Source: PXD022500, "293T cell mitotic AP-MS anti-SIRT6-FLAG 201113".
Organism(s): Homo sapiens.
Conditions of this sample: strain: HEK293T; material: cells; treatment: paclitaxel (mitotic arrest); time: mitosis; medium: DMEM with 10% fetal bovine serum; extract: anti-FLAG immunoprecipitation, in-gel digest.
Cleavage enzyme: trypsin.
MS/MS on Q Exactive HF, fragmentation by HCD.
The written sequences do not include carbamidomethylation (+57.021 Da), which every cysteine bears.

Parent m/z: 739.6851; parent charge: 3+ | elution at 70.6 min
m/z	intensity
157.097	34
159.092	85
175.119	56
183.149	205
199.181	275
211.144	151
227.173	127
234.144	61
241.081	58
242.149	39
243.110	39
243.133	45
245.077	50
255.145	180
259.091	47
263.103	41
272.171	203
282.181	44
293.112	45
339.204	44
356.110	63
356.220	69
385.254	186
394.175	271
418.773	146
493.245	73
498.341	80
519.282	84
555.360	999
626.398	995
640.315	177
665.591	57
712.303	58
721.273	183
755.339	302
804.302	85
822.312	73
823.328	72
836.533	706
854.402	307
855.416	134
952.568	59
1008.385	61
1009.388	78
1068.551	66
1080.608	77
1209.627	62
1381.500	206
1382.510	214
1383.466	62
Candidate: SPN[Deamidated]EEYTWEEDPLAGIIPR
Conf.: fairly confident, 90%
Alternative assignments: none close
Modified residues: deamidation on N3 | Chemical formula: C99H145N23O35 | Mass error: +2.8 ppm | Share of listed intensity explained: 73% | Cleavages seen: 11 of 18 | Protein: Kinesin-like protein KIF11 (KIF11, P52732) | Precursor neutral mass: 2216.033 Da
Explained peaks: y1+ +R (175.119), y2+ +P (272.171), y3+ +I (385.254), y4+ +I (498.341), y5+ +G (555.360), y6+ +A (626.398), y8+ +PL (836.533), y8++ (418.773), y10+ +ED (1080.608), y11+ +E (1209.627), b6+ (721.273), b7+ +T (822.312), b8+ +W (1008.385), b11+ +EED (1381.500), y2-NH3+ (255.145), b7-H2O+ (804.302), a2+ (157.097), PL-CO internal (183.149), II-CO internal (199.181), PL internal (211.144), II internal (227.173), EE-H2O internal (241.081), LAG internal (242.149), N[Deamidated]E internal (245.077), EE internal (259.091), PLA internal (282.181), EY internal (293.112), PLAG internal (339.204), imm. W (159.092), b11+ isotope (1382.510)